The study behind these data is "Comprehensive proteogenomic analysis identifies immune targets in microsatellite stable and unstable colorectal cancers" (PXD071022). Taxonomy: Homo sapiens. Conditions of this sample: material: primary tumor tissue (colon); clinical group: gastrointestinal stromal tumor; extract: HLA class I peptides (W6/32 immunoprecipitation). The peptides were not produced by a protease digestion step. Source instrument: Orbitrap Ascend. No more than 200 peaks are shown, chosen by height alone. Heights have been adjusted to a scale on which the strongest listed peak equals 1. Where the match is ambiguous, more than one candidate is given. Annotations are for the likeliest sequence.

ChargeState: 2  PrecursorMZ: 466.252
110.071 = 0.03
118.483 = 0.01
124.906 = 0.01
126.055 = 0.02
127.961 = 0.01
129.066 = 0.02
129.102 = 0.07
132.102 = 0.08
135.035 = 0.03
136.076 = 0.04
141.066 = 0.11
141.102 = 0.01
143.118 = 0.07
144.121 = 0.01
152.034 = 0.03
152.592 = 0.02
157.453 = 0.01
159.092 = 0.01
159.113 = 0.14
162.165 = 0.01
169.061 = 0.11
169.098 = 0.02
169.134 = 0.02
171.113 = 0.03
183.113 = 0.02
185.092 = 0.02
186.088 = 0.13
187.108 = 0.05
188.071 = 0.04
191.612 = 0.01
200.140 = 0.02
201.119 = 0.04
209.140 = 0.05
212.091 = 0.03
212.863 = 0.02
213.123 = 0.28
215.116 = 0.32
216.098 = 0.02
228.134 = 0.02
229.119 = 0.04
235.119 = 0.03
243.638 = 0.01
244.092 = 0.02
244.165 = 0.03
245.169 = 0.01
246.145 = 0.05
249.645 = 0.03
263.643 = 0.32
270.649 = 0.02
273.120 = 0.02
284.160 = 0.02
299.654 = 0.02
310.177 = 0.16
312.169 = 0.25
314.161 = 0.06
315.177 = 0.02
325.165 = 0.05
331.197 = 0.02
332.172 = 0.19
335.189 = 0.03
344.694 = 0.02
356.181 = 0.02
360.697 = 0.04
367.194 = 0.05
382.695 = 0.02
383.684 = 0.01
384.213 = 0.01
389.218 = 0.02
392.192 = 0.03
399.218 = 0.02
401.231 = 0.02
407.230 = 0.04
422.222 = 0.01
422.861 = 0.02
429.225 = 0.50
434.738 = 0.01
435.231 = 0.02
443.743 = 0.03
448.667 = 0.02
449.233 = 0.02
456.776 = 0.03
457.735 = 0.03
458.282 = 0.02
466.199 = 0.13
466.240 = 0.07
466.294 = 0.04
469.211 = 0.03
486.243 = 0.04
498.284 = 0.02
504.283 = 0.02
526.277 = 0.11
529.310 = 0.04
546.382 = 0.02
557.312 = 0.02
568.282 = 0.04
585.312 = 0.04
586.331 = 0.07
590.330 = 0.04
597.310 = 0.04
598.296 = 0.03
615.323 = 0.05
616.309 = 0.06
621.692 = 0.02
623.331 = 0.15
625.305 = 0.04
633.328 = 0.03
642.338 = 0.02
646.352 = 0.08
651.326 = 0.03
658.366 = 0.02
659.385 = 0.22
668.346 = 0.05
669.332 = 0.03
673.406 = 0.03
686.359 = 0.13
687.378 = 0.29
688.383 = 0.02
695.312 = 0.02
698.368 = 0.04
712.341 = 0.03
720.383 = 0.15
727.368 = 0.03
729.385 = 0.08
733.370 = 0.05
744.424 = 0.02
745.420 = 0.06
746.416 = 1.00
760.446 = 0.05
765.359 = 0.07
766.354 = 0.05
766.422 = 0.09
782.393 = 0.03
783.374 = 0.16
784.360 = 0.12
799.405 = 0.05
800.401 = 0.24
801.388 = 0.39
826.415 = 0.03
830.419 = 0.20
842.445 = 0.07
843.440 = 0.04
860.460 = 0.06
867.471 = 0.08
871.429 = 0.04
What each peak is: y1 (132.102); y2 (246.145); y6 (659.385); y7 (746.416); y8 (860.460); b2 (186.088); b3 (273.120); b5 (486.243); b6 (585.312); b7 (686.359); b8 (800.401); y2-H2O (228.134); y2-NH3 (229.119); y7-NH3 (729.385); y8-H2O (842.445); y8-NH3++ (422.222); b2-NH3 (169.061); b6-NH3 (568.282); b7-H2O (668.346); b7-NH3 (669.332); b8-H2O (782.393); b8-NH3 (783.374); b8-NH3++ (392.192); a6 (557.312); a7 (658.366); prec-NH3++ (457.735)
Candidate: ANSGRVTNL, probability 99%
Formula: C37H66N14O14 | Calculated mass: 930.4883 Da | Bonds covered: 7 of 8 | Source protein: Probable ATP-dependent RNA helicase DDX46 (DDX46, Q7L014) | Species: Homo sapiens | Order taken from the database: G4-R5